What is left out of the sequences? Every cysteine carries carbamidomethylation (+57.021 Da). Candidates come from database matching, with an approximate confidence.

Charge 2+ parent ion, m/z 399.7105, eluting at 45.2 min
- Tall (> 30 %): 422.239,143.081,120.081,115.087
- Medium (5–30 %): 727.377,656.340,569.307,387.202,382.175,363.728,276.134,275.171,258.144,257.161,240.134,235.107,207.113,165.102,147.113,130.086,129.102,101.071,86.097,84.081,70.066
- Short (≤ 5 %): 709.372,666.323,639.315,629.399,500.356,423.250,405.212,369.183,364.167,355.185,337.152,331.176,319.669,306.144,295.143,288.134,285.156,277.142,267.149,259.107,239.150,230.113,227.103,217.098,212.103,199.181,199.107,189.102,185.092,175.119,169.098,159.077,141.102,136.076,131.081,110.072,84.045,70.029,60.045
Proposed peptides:
#1 AASFFQK | confident
Chemical formula: C38H55N9O10; Error: -0.9 ppm; Backbone bonds with an ion: 6 of 6; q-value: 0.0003; From protein: TPR domain protein (PBR_1107, D8E017); Taxon: Segatella baroniae
Matched peaks:
60.045,immonium S
84.045,immonium Q-NH3
84.081,immonium K-NH3
101.071,immonium Q
115.087,a(2)
120.081,immonium F
129.102,y(1)-H2O
130.086,y(1)-NH3
131.081,internal AS-CO
143.081,b(2)
147.113,y(1)
159.077,internal AS
207.113,internal SF-CO
212.103,b(3)-H2O
217.098,internal SF-H2O
230.113,b(3)
235.107,internal SF
257.161,y(2)-H2O
258.144,y(2)-NH3
267.149,internal FF-CO
275.171,y(2)
276.134,internal FQ
285.156,y(4)++
288.134,internal ASF-H2O
295.143,internal FF
306.144,internal ASF
319.669,y(5)-H2O++
355.185,y(6)-H2O++
364.167,internal SFF-H2O
382.175,internal SFF
405.212,y(3)-NH3
422.239,y(3)
569.307,y(4)
639.315,y(5)-NH3
656.340,y(5)
709.372,y(6)-H2O
727.377,y(6)

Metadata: This sample is of Segatella baroniae B14 origin. Recorded for this sample: strain: B14; material: cells; medium: M2-B. The protease used was trypsin. MS instrument: Q Exactive HF | fragmentation: HCD.